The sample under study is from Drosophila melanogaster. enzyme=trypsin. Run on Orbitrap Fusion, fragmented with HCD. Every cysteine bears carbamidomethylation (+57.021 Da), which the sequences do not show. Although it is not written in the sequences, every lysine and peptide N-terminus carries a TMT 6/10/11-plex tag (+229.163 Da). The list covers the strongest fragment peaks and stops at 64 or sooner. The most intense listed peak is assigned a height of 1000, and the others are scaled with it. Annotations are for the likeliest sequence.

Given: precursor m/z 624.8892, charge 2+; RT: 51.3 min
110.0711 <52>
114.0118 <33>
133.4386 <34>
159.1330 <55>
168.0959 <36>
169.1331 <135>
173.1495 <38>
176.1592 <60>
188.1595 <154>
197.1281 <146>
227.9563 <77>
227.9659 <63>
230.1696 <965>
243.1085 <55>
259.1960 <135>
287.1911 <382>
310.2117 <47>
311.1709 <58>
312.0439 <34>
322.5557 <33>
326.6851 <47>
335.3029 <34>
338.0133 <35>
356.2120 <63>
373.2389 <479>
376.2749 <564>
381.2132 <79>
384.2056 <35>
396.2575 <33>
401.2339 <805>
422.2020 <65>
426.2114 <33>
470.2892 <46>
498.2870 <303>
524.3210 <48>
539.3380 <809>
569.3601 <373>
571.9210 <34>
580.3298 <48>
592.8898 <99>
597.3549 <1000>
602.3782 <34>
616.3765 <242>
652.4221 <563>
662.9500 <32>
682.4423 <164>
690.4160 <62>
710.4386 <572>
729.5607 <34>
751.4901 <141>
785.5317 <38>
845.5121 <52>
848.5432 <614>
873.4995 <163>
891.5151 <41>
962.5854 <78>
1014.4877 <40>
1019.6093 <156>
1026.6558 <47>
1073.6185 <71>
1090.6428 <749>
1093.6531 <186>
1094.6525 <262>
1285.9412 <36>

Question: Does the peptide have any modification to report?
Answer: No, none.

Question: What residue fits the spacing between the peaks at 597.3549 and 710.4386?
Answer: Delta = 113.0837; match: leucine or isoleucine (L/I) (residue mass 113.0841).

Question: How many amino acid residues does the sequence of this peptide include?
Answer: 7 residues in total.

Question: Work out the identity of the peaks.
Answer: 597.3549 (b4) | 230.1696 (intact tag) | 539.3380 (y2) | 401.2339 (b2) | 848.5432 (y5) | 710.4386 (b5) | 376.2749 (y1) | 652.4221 (y3) | 373.2389 (a2) | 287.1911 (b1) | 569.3601 (a4) | 498.2870 (b3) | 616.3765 (p-NH3^2+) | 682.4423 (a5) | 873.4995 (b6) | 197.1281 (internal-PV) | 751.4901 (y4) | 259.1960 (a1) | 169.1331 (internal-PV-CO) | 962.5854 (y6) | 311.1709 (internal-NPV) | 845.5121 (a6) | 580.3298 (b4-NH3) | 310.2117 (internal-PVI) | 470.2892 (a3) | 384.2056 (b2-NH3)

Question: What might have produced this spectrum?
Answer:
  GNPVIYK 0.99

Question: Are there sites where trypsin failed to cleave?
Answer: None were missed.

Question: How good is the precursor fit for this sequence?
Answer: Referenced to the computed m/z of 624.8895, the error is -0.4 ppm.